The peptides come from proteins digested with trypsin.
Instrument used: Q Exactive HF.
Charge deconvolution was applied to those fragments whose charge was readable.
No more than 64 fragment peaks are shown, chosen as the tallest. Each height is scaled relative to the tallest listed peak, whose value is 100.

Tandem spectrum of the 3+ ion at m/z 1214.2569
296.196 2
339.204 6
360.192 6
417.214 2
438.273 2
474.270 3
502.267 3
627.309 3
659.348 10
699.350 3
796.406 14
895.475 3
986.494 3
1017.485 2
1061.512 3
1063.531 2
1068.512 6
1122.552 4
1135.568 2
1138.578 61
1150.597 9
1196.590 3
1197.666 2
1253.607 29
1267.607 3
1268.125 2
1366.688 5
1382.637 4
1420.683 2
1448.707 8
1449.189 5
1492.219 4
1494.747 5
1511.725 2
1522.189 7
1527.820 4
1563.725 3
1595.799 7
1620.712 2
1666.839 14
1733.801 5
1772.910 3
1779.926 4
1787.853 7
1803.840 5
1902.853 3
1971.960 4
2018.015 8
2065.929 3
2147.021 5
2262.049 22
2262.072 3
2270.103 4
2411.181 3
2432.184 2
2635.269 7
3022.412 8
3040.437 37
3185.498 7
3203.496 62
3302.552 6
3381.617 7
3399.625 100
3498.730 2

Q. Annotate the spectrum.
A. 296.196 internal VPV | 339.204 b4 | 360.192 internal PVY | 417.214 internal PVYG | 438.273 b5 | 474.270 y4 | 627.309 y11++ | 659.348 y6 | 796.406 y7 | 895.475 y8 | 1063.531 y9-H2O | 1135.568 y20++ | 1138.578 y10 | 1253.607 y11 | 1267.607 y22++ | 1366.688 y12 | 1448.707 y26++ | 1492.219 y27++ | 1494.747 y13 | 1511.725 b29-NH3++ | 1595.799 y14 | 1666.839 y15 | 1779.926 y16 | 2018.015 y18 | 2147.021 b21 | 2270.103 y20 | 2635.269 y23 | 3022.412 b29-NH3 | 3040.437 y28 | 3185.498 y29-H2O | 3203.496 y29 | 3302.552 y30 | 3381.617 y31-H2O | 3399.625 y31 | 3498.730 y32

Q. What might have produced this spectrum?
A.
#1 AAVPVYGSGGFTTYHDTHLATQLN(+0.98)GWVHGQGIER 99%

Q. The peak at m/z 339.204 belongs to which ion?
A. The ion at m/z 339.204 is b4, corresponding to the first 4 residues (AAVP), charge 1+.